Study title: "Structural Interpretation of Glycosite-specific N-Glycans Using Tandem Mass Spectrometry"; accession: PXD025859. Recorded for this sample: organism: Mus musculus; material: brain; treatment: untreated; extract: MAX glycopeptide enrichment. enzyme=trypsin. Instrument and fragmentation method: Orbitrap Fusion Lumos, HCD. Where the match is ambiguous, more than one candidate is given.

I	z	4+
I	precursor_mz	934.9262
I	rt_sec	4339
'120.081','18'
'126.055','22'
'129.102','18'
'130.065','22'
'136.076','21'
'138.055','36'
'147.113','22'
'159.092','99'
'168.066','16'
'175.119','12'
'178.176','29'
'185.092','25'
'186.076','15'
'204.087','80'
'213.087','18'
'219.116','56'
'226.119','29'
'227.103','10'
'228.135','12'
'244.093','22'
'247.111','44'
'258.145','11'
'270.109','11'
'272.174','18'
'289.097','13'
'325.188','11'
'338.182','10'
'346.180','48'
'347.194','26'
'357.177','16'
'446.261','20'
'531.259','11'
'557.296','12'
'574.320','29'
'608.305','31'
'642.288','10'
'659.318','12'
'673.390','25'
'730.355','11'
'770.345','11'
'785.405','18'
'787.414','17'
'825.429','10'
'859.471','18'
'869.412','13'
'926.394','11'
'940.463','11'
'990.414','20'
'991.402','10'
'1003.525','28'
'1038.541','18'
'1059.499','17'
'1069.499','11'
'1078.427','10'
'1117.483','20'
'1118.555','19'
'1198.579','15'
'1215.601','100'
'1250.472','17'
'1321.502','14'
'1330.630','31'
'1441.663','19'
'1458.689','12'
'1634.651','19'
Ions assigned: [(147.113, "y1"), (347.194, "y3"), (446.261, "y4"), (574.320, "y5"), (673.390, "y6"), (859.471, "y7"), (1003.525, "y9"), (1118.555, "y10"), (1215.601, "y11"), (608.305, "y11++"), (1330.630, "y12"), (1458.689, "y13"), (247.111, "b2"), (346.180, "b3"), (531.259, "b6"), (659.318, "b7"), (730.355, "b8"), (990.414, "b20++"), (129.102, "y1-H2O"), (258.145, "y2-H2O"), (557.296, "y5-NH3"), (1198.579, "y11-NH3"), (1441.663, "y13-NH3"), (642.288, "b7-NH3"), (770.345, "b9-NH3"), (219.116, "a2"), (185.092, "DP-CO internal"), (213.087, "DP internal"), (228.135, "VQ internal"), (244.093, "QD internal"), (270.109, "PDG internal"), (357.177, "IQD internal"), (136.076, "immonium Y"), (159.092, "immonium W")]
Call: M(+15.99)VVGGAQAGDSGTYHC(+57.02)TAAEWIQDPDGSWVQVAEK
Certainty: 99%
Modified residues: oxidation on M1 and carbamidomethylation on C16; Molecular formula: C160H238N44O56S2; Monoisotopic mass: 3735.6570 Da; Precursor error: +5.0 ppm; Matched intensity: 61%; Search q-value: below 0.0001; Protein: Immunoglobulin superfamily member 8 (Igsf8, Q8R366); Protein's organism: Mus musculus